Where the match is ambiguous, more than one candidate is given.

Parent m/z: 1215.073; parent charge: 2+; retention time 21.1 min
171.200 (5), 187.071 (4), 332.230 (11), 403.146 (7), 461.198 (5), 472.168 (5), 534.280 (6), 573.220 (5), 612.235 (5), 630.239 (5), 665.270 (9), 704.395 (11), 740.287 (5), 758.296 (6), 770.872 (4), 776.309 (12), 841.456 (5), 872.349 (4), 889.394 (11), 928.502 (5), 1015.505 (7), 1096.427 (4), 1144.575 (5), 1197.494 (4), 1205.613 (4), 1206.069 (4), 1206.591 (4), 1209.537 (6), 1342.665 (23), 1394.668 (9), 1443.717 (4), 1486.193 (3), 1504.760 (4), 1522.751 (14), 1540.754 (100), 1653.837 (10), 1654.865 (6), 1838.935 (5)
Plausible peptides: {"DAESSTGQIPTPTESSHGISDGKK": "confident, 99%"}
Modifications: none | Formula: C99H161N29O42 | Calculated monoisotopic mass: 2428.1354 Da | Share of listed intensity explained: 79% | Bonds covered: 14 of 23 | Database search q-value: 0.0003 | Order not fixed by the main ion series: D1-A2, E3-S4, S5-T6, G7-Q8, P12-T13, G18-I19, S20-D21, G22-K24
Peak annotations:
  332.230 y3
  534.280 y5
  704.395 y7
  841.456 y8
  928.502 y9
  1015.505 y10
  1144.575 y11
  1342.665 y13
  1443.717 y14
  1540.754 y15
  770.872 y15++
  1653.837 y16
  1838.935 y18
  187.071 b2
  403.146 b4
  776.309 b8
  889.394 b9
  1522.751 y15-H2O
  472.168 b5-H2O
  573.220 b6-H2O
  630.239 b7-H2O
  758.296 b8-H2O
  872.349 b9-NH3
  1206.069 prec-H2O++

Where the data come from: Recorded for this sample: organism: Plasmodium falciparum. The peptides result from digestion with trypsin. Fragmented by HCD.